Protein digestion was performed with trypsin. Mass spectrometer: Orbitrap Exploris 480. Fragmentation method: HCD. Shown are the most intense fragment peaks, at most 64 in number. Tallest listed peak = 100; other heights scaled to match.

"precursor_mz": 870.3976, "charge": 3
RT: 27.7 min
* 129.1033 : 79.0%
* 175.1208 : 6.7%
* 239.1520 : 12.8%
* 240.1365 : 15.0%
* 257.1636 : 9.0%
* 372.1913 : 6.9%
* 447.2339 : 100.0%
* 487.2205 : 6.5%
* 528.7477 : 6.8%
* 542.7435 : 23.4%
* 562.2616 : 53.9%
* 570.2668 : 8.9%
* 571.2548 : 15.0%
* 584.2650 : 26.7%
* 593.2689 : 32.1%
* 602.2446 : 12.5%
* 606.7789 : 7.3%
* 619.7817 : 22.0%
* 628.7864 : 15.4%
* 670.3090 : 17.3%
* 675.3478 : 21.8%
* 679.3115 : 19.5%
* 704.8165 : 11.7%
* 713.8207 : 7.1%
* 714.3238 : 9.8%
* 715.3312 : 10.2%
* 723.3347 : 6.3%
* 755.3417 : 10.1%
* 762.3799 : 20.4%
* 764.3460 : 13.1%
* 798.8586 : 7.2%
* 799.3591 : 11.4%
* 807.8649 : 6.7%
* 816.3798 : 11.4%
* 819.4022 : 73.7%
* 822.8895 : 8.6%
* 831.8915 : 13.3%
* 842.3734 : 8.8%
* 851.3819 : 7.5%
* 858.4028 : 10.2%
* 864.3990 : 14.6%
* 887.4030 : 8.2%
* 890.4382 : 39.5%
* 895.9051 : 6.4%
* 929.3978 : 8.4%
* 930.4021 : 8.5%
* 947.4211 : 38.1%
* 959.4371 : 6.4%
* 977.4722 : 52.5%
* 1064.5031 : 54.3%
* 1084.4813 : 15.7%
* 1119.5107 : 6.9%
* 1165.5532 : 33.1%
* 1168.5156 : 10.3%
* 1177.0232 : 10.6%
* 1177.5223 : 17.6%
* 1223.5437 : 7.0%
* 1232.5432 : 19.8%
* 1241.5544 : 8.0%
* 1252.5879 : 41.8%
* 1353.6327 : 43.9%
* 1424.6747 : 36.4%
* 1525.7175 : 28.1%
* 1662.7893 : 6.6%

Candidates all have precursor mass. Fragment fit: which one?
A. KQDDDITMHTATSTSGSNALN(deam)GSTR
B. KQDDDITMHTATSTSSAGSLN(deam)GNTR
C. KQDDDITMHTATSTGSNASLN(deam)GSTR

B. Matched fragment ions of the b and y series: 24 for A, 31 for B and 23 for C.

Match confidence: 0.99
Identified fragments: y1 175.1208, y4 447.2339, y5 562.2616, y6 675.3478, y7 762.3799, y8 819.4022, y9 890.4382, y10 977.4722, y11 1064.5031, y12 1165.5532, y13 1252.5879, y14 1353.6327, y15 1424.6747, y16 1525.7175, y17 1662.7893, y17++ 831.8915, y22++ 1119.5107, y23++ 1177.0232, b2 257.1636, b3 372.1913, b4 487.2205, b5 602.2446, b6 715.3312, b7 816.3798, b8 947.4211, b9 1084.4813, b9++ 542.7435, b10++ 593.2689, b11++ 628.7864, b12++ 679.3115, b17++ 895.9051, y17-H2O++ 822.8895, y24-NH3++ 1232.5432, b2-H2O 239.1520, b2-NH3 240.1365, b7-NH3 799.3591, b8-NH3 930.4021, b10-H2O++ 584.2650, b11-H2O++ 619.7817, b12-H2O++ 670.3090, b13-H2O++ 713.8207, b14-H2O++ 764.3460, b15-H2O++ 807.8649, b16-H2O++ 851.3819, p-H2O+++ 864.3990, b13-H2O++ iso1 714.3238, y23++ iso1 1177.5223